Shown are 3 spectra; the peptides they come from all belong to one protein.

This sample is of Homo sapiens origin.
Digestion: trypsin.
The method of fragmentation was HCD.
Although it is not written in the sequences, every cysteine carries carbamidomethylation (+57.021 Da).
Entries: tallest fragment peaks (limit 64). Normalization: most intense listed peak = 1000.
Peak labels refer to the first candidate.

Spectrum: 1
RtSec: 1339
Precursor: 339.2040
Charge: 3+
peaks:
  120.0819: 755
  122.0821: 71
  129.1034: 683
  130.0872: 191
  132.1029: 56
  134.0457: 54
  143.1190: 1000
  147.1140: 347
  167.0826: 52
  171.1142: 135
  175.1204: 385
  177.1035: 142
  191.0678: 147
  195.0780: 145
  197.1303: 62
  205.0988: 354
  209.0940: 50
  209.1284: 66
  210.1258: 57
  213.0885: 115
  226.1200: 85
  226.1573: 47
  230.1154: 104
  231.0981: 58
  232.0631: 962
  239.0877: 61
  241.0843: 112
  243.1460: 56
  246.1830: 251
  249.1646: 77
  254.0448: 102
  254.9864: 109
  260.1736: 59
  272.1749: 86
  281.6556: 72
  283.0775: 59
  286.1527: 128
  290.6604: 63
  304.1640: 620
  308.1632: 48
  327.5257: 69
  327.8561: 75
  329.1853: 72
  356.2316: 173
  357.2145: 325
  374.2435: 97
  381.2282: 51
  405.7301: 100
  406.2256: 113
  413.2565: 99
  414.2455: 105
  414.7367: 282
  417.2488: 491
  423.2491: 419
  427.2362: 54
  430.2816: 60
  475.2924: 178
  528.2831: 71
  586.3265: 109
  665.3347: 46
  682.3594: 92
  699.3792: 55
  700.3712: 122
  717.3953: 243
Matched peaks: 143.1190: a(2), 129.1034: y(1)-H2O, 423.2491: y(7)^2+, 147.1140: y(1), 357.2145: y(3)-NH3, 414.7367: y(7)-NH3^2+, 246.1830: y(2), 717.3953: y(6), 130.0872: y(1)-NH3, 475.2924: y(4), 356.2316: y(3)-H2O, 171.1142: b(2), 700.3712: y(6)-NH3, 586.3265: y(5)-NH3, 414.2455: y(7)-H2O^2+, 413.2565: b(4), 374.2435: y(3), 329.1853: int TQV, 699.3792: y(6)-H2O
Peptide call: GLKNQTQVK
P(correct): 99%
Alternatives: nothing close

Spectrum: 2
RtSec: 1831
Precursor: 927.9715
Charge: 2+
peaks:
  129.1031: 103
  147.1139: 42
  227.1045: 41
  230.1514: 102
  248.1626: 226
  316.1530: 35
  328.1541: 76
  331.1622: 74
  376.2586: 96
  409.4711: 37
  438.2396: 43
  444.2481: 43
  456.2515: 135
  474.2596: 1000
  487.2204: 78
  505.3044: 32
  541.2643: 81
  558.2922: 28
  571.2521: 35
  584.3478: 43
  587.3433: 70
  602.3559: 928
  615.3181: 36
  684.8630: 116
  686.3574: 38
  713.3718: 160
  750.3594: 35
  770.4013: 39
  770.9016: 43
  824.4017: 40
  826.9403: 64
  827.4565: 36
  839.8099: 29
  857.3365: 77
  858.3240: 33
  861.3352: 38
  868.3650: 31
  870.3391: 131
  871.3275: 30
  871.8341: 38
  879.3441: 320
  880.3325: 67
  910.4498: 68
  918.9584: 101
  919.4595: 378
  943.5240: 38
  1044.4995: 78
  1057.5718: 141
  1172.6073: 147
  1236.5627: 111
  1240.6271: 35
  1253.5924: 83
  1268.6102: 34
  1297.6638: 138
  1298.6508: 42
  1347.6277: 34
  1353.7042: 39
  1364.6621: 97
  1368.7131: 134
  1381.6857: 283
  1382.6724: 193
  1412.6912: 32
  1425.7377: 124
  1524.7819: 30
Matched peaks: 602.3559: y(5), 919.4595: precursor-NH3^2+, 713.3718: y(13)^2+, 1172.6073: y(10), 1057.5718: y(9), 456.2515: int PETK, 1368.7131: y(12), 1425.7377: y(13), 684.8630: y(12)^2+, 1236.5627: b(12)-NH3, 129.1031: y(1)-H2O, 230.1514: int TK, 918.9584: precursor-H2O^2+, 376.2586: y(3), 1253.5924: b(12), 487.2204: b(5), 328.1541: int PET, 826.9403: y(15)^2+, 584.3478: y(5)-H2O, 770.9016: y(14)^2+ M+1, 147.1139: y(1), 227.1045: int PE, 770.4013: y(14)^2+, 943.5240: y(8), 316.1530: b(3), 505.3044: y(4)
Peptide call: SDLNGPVDNNNIPETKK
P(correct): 95%
Alternatives: nothing close

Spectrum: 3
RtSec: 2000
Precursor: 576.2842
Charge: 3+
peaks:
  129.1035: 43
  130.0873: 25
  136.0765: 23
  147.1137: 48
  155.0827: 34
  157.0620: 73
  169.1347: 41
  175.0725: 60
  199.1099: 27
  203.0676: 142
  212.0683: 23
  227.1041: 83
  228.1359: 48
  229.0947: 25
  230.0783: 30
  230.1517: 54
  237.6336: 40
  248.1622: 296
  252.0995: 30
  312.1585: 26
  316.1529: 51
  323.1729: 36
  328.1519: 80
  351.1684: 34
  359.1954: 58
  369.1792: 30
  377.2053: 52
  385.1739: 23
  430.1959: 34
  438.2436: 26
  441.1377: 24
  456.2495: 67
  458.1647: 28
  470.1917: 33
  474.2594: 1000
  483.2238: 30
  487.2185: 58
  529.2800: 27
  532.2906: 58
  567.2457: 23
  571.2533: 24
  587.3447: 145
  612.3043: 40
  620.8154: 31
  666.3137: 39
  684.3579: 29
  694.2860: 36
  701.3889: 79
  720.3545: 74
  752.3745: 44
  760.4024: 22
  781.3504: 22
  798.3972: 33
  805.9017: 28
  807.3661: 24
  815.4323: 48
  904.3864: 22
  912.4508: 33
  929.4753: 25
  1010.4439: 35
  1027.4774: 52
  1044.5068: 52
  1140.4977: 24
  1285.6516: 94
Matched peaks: 474.2594: y(4), 248.1622: y(2), 587.3447: y(5), 203.0676: b(2), 227.1041: int PE, 328.1519: int PET, 701.3889: y(6), 456.2495: y(4)-H2O, 175.0725: a(2), 487.2185: b(5), 359.1954: y(3)-H2O, 230.1517: y(2)-H2O, 1044.5068: y(9), 1027.4774: y(9)-NH3, 377.2053: y(3), 316.1529: b(3), 815.4323: y(7), 147.1137: y(1), 228.1359: int LN, 129.1035: y(1)-H2O, 237.6336: y(4)^2+, 612.3043: y(11)-NH3^2+, 666.3137: b(7)-NH3, 155.0827: int GP, 430.1959: b(4), 470.1917: b(5)-NH3, 912.4508: y(8)-NH3, 798.3972: y(7)-NH3, 620.8154: y(11)^2+, 230.0783: int DN, 369.1792: int GPVD, 684.3579: y(6)-NH3, 458.1647: int DNNN, 199.1099: int PE-CO, 312.1585: int PVD, 929.4753: y(8), 130.0873: y(1)-NH3, 229.0947: int NN, 1140.4977: b(11), 567.2457: b(6)-NH3
Peptide call: SDLNGPVDNNNIPETK
P(correct): 99%
Alternatives: nothing close

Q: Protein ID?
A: Amyloid-beta A4 precursor protein-binding family A member 2 (APBA2, Q99767).

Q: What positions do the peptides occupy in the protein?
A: SDLNGPVDNNNIPETK (331-346), SDLNGPVDNNNIPETKK (331-347), GLKNQTQVK (640-648).

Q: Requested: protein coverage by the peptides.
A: The covered part amounts to 26 of 749 residues (3%).